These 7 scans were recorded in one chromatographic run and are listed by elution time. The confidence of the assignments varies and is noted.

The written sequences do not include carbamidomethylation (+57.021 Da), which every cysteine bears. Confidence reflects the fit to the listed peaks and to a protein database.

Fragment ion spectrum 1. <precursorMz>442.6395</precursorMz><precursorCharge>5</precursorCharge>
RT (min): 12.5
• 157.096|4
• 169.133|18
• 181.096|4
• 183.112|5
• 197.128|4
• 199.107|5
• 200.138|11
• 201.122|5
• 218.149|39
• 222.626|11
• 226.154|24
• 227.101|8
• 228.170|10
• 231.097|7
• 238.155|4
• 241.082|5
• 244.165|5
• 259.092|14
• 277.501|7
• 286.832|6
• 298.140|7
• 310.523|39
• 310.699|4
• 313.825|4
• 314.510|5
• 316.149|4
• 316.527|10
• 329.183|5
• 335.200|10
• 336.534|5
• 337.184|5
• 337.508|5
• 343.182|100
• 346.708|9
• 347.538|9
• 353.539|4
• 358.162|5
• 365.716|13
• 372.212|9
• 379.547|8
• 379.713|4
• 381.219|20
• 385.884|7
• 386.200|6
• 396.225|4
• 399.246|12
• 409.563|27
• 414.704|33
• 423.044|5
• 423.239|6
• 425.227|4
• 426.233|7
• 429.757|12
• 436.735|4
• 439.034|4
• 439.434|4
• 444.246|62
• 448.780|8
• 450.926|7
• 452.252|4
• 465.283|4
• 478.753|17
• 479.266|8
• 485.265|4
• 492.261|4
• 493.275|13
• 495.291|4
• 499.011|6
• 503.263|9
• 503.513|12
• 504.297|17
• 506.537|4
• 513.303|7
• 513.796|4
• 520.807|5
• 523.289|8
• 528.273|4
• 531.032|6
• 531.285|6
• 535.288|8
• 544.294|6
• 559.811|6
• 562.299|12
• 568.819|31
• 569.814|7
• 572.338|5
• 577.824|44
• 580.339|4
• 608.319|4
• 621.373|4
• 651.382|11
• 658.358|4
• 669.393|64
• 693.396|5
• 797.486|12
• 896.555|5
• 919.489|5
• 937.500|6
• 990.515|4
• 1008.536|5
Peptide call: AKSPM[+15.9949]PKSPDEEVKPKPEAK
Confidence: leaning
Fragment matches: 183.112 = b2-NH3+; 200.138 = b2+; 201.122 = y2-NH3+; 218.149 = y2+; 222.626 = y4++; 298.140 = int PEA; 329.183 = y3-H2O+; 335.200 = y6++; 358.162 = int EEV; 399.246 = y7++; 426.233 = y4-H2O+; 439.034 = precursor-H2O^5; 444.246 = y4+; 448.780 = y8++; 452.252 = int PKPE; 504.297 = y9-H2O++; 513.303 = y9++; 523.289 = int PKPEA; 568.819 = y10-H2O++; 572.338 = y5+; 577.824 = y10++; 651.382 = y6-H2O+; 669.393 = y6+; 797.486 = y7+; 896.555 = y8+

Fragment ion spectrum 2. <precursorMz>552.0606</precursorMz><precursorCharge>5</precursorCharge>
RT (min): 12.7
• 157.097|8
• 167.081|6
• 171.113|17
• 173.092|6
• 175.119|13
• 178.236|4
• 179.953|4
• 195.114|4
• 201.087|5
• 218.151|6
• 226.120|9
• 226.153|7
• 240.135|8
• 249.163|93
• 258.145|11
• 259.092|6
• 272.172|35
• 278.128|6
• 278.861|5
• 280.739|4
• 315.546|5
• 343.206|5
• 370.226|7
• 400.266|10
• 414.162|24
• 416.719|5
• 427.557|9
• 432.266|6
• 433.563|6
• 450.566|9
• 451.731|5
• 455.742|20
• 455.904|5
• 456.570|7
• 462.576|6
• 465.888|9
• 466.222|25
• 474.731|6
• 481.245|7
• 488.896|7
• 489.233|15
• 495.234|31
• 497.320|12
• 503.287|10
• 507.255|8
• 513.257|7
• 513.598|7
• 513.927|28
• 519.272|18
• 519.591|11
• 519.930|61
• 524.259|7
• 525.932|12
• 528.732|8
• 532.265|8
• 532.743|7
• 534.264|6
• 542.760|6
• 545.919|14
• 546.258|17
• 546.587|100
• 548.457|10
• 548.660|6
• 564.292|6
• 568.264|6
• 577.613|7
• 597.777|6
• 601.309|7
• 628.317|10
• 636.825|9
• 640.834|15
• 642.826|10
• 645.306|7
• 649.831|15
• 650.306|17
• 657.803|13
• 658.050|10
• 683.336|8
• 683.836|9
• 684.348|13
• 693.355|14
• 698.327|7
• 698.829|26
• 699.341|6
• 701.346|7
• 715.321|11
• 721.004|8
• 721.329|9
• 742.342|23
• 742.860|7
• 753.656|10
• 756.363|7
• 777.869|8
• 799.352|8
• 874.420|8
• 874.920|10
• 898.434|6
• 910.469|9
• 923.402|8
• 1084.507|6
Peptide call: KGASREPGEEADKPS[+79.9663]PEPGSGDPKPR picked at isotope +1
Confidence: tentative
Not ruled out: KGAS[+79.9663]REPGEEADKPSPEPGSGDPKPR picked at isotope +1 (doubtful)
Positional isomers that this scan does not fully resolve.
Fragment matches (first sequence): 175.119 = y1+; 240.135 = b3-NH3+; 249.163 = y4++; 272.172 = y2+; 400.266 = y3+; 414.162 = int PGSGD; 455.742 = y9++; 497.320 = y4+; 532.265 = precursor-H3PO4^5; 548.457 = precursor-NH3^5; 548.660 = precursor-NH3^5 iso1; 715.321 = b21+++; 753.656 = b22+++; 874.420 = b17-H3PO4++; 874.920 = b17-H3PO4++ iso1; 910.469 = y9+; 923.402 = b17++

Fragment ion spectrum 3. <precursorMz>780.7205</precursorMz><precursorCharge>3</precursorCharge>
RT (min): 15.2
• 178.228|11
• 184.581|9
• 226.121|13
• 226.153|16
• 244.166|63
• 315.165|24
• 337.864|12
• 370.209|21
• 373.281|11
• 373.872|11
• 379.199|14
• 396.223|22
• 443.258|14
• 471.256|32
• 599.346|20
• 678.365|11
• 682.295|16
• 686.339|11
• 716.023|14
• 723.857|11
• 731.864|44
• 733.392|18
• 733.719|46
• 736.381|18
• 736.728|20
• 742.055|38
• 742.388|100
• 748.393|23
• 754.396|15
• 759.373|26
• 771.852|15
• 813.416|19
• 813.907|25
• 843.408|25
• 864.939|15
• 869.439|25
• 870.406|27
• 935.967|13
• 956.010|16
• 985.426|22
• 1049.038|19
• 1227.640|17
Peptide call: KADGVKPQTNSTKN[+0.9840]S[+79.9663]SAITSPK
Confidence: leaning
Not ruled out: KADGVKPQTNSTKNSSAITS[+79.9663]PK picked at isotope +1 (doubtful)
Fragment matches (first sequence): 226.153 = y2-H2O+; 244.166 = y2+; 315.165 = b3+; 443.258 = a5+; 471.256 = b5+; 599.346 = b6+; 678.365 = b13++; 813.907 = b16-H3PO4++; 870.406 = y8+; 985.426 = y9+; 1227.640 = b12+

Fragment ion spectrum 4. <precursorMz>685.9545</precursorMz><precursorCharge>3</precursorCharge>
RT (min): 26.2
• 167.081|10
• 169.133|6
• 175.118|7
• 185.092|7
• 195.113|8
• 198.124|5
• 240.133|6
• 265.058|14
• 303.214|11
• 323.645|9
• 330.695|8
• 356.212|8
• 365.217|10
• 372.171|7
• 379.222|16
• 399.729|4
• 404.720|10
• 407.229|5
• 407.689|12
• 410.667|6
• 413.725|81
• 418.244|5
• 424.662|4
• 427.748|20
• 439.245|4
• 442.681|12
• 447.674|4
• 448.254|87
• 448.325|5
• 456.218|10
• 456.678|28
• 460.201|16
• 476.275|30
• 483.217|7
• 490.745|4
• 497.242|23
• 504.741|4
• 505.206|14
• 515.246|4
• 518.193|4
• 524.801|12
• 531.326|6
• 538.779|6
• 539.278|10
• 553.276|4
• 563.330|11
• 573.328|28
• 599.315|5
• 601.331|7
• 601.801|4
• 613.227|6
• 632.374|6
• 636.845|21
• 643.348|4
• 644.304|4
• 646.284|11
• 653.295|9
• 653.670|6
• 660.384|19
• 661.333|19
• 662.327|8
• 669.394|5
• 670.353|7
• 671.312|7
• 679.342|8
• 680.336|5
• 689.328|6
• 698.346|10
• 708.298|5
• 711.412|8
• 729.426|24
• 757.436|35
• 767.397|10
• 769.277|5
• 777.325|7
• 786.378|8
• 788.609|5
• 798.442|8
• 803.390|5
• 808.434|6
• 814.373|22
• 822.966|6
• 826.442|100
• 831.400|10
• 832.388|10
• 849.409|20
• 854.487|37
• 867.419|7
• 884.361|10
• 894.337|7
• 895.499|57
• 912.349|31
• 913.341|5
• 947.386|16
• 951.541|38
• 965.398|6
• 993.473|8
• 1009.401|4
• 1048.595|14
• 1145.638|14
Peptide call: T[+79.9663]SSKESS[+79.9663]PVPS[+79.9663]PTLDRK
Confidence: doubtful
Not ruled out: TS[+79.9663]SKESS[+79.9663]PVPS[+79.9663]PTLDRK (doubtful); TSS[+79.9663]KESS[+79.9663]PVPS[+79.9663]PTLDRK (doubtful); T[+79.9663]SSKES[+79.9663]SPVPS[+79.9663]PTLDRK (doubtful)
Positional isomers that this scan does not fully resolve.
Fragment matches (first sequence): 303.214 = y2+; 356.212 = y6-H2O++; 365.217 = y6++; 399.729 = y7-H3PO4++; 418.244 = y3+; 448.254 = y8-H3PO4++; 497.242 = y8++; 515.246 = b5-H3PO4+; 531.326 = y4+; 613.227 = b5+; 632.374 = y5+; 653.295 = precursor-H3PO4+++; 711.412 = y6-H2O+; 729.426 = y6+; 769.277 = b7-H3PO4+; 798.442 = y7-H3PO4+; 895.499 = y8-H3PO4+; 965.398 = b9-H3PO4+; 993.473 = y8+

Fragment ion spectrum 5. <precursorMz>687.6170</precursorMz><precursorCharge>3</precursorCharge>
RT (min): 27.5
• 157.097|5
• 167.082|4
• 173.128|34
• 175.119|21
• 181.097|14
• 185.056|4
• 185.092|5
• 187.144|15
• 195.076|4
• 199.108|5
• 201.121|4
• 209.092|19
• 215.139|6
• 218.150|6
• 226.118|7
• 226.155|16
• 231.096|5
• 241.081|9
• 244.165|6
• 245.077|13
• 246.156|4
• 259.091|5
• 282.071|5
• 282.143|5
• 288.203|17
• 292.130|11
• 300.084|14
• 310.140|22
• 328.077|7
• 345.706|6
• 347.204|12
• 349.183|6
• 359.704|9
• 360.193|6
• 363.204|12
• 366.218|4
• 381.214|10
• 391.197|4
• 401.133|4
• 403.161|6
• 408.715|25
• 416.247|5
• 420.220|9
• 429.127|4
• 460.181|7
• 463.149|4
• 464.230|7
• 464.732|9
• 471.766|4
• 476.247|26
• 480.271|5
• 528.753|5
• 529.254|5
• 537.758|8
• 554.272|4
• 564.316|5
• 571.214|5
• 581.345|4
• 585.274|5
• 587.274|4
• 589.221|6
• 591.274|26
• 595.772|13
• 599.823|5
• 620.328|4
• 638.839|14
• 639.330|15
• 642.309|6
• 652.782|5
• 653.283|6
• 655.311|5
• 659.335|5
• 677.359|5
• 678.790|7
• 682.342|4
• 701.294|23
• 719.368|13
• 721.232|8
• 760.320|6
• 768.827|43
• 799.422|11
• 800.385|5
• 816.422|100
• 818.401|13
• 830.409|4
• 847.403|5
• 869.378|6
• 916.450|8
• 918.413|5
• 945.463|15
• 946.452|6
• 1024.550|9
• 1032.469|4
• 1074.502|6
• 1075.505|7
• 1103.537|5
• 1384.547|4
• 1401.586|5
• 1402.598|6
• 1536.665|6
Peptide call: EPTVYS[+79.9663]DDEEPKDETAR
Confidence: confident
Formula: C82H126N21O39P | Precursor mass error: +1.6 ppm | From protein: Membrane-associated progesterone receptor component 1 (Pgrmc1, O55022) | Residues: 176-192 | Species: Mus musculus | Specificity: one end was not made by the enzyme | Residues the ladder does not order: E1-S6
Fragment matches: 175.119 = y1+; 199.108 = a2+; 209.092 = b2-H2O+; 246.156 = y2+; 310.140 = b3-H2O+; 347.204 = y3+; 408.715 = y7++; 464.230 = y8-H2O++; 476.247 = y4+; 528.753 = y9-H2O++; 529.254 = y9-H2O++ iso1; 537.758 = y9++; 591.274 = y5+; 642.309 = int PKDETA; 652.782 = y11++; 653.283 = y11++ iso1; 719.368 = y6+; 768.827 = y13-H3PO4++; 816.422 = y7+; 945.463 = y8+; 1074.502 = y9+; 1075.505 = y9+ iso1

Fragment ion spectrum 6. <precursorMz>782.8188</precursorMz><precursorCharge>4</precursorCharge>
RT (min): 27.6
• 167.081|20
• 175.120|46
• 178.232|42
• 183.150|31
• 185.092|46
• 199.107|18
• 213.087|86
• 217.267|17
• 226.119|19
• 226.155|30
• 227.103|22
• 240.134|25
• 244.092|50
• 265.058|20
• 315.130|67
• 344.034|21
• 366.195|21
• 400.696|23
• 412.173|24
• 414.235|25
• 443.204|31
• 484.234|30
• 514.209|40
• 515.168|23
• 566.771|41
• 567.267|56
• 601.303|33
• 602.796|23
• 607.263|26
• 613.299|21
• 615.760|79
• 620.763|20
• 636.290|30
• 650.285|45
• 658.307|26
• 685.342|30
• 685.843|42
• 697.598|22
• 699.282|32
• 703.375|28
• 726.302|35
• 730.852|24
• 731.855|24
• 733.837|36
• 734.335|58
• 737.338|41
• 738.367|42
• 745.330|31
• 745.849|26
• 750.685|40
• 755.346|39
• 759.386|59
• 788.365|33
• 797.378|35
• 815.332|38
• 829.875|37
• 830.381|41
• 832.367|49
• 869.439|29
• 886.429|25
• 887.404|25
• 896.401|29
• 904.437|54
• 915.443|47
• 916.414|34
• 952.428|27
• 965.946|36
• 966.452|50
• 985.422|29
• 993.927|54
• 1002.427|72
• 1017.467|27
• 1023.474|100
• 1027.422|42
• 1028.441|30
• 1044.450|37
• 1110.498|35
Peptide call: KGLN[+0.9840]GCDS[+79.9663]PDPDADDSVGHSPESEDKYR
Confidence: fairly confident
Formula: C123H187N36O56PS | Precursor mass error: +3.5 ppm | From protein: Myocyte-specific enhancer factor 2C (Mef2c, Q8CFN5) | Residues: 91-118 | Species: Mus musculus | Residues the ladder does not order: K1-N4, G5-D10, P11-D12, A13-D15, S16-H19, P21-E22, S23-Y27
Fragment matches: 175.120 = y1+; 199.107 = b4-NH3++; 414.235 = b4+; 514.209 = b10-H3PO4++; 737.338 = y13-NH3++; 745.849 = y13++; 797.378 = y6+; 815.332 = b8-H3PO4+; 887.404 = y16-H2O++; 896.401 = y16++; 993.927 = y18-NH3++; 1002.427 = y18++; 1023.474 = y8+; 1027.422 = b10-H3PO4+; 1110.498 = y9+

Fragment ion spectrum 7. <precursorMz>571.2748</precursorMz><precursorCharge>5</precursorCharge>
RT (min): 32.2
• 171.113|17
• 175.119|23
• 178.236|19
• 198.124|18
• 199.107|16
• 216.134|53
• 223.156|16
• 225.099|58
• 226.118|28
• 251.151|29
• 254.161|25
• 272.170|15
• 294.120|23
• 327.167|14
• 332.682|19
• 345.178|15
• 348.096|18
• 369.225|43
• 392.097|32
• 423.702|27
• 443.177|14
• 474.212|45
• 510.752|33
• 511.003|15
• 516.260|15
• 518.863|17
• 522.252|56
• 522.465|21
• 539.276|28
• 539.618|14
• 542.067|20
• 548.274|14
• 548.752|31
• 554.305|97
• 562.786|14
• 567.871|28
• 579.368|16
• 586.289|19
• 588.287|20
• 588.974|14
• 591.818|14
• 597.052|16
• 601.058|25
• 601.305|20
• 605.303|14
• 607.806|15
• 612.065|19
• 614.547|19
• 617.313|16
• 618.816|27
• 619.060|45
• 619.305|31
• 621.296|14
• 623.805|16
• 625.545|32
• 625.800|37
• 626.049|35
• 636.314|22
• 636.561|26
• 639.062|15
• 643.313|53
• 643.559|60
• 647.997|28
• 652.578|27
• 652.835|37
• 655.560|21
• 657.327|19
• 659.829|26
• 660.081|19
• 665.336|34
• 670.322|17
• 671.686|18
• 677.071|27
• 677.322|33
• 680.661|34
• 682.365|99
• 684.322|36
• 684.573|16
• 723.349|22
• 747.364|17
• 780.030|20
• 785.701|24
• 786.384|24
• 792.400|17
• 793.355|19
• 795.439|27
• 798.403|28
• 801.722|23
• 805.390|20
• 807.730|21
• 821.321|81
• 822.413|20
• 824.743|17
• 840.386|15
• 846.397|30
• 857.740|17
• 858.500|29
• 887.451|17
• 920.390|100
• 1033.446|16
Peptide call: no reliable match

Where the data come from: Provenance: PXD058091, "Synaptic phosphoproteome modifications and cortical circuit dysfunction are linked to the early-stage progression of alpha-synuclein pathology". The analysed material came from Mus musculus. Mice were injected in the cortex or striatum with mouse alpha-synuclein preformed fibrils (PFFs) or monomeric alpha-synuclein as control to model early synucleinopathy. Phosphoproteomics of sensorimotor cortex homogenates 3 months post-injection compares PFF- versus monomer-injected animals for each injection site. Sample details: strain: C57; material: sensorimotor cortex homogenate; treatment: monomeric alpha-synuclein (control); time: 3 months post-injection; extract: phosphopeptide enrichment (PolyMAC). Cleavage enzyme: trypsin. Fragmentation by HCD; spectra measured on Orbitrap Fusion Lumos.